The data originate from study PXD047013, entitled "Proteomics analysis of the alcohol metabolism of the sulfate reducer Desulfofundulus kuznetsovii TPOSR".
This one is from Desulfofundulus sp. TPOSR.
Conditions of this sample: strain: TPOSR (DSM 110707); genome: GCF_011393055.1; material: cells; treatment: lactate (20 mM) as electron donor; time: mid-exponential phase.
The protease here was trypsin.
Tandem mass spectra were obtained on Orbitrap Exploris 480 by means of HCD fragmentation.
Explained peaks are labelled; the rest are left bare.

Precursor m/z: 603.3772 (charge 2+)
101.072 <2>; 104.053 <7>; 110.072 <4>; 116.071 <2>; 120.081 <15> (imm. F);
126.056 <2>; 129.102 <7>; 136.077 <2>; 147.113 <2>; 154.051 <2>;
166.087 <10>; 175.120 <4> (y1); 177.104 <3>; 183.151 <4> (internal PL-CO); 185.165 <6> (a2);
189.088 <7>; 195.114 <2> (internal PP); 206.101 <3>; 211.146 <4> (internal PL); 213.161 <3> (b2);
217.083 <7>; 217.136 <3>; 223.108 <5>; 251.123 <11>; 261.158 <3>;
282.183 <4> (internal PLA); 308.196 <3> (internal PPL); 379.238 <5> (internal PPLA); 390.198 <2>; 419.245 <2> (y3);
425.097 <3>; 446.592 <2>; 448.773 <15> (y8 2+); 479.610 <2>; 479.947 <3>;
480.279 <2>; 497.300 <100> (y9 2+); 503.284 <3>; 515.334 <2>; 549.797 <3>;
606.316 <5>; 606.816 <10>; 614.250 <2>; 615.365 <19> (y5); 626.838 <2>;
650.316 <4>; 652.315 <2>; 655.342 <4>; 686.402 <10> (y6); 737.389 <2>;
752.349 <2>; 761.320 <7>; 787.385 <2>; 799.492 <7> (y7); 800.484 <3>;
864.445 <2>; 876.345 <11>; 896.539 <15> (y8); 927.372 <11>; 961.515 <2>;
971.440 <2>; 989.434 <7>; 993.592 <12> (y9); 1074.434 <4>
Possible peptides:
#1 IVPPLAPVPFR | very strong
Modified residues: none; Calculated monoisotopic mass: 1204.7332 Da; Precursor mass error: +5.5 ppm; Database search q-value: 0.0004; Measured neutral mass: 1204.740 Da; Residues whose order the peaks leave open: I1-V2, P7-V8, P9-F10